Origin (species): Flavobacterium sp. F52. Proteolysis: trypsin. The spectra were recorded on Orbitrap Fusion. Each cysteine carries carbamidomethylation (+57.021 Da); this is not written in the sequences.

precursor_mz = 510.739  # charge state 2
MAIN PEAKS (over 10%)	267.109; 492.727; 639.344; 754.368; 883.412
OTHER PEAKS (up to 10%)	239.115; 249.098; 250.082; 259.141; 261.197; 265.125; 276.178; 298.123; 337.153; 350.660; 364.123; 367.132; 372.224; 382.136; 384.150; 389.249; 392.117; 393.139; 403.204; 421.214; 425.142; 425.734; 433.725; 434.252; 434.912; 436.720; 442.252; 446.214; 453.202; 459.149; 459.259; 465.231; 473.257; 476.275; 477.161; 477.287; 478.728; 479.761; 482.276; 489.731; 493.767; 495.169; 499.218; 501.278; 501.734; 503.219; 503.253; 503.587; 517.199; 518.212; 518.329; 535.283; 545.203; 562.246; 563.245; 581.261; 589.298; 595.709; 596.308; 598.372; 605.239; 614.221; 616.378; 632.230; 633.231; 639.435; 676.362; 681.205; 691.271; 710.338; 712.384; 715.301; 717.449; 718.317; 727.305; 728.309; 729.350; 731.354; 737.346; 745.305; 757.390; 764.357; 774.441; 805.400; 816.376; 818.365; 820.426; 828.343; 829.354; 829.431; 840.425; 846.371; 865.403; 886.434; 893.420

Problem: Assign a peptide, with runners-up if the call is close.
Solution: HEDYSLTR
P(correct): 99%
Also possible: n/a

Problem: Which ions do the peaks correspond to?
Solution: a2+ = 239.12; b2-H2O+ = 249.10; y2-NH3+ = 259.14; b2+ = 267.11; b3-H2O+ = 364.12; y3-NH3+ = 372.22; b3+ = 382.14; y3+ = 389.25; y4-NH3+ = 459.26; internal YSLT = 465.23; y4+ = 476.28; internal EDYS = 495.17; precursor-H2O++ = 501.73; a4+ = 517.20; b4+ = 545.20; b5-H2O+ = 614.22; b5+ = 632.23; y5+ = 639.34; b6-H2O+ = 727.31; y6-NH3+ = 737.35; b6+ = 745.31; y6+ = 754.37; a7+ = 818.37; b7-H2O+ = 828.34; b7+ = 846.37; y7-H2O+ = 865.40; y7+ = 883.41

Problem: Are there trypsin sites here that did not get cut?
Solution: Zero.

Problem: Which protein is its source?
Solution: DUF1852 domain containing protein (BB050_02807, A0AAC9D0V7, Flavobacterium anhuiense), residues 303 to 310 (other genes whose proteins hold it: 1).

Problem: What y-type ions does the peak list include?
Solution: y3, y4, y5, y6 and y7.

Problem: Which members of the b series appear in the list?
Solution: b2, b3, b4, b5, b6 and b7.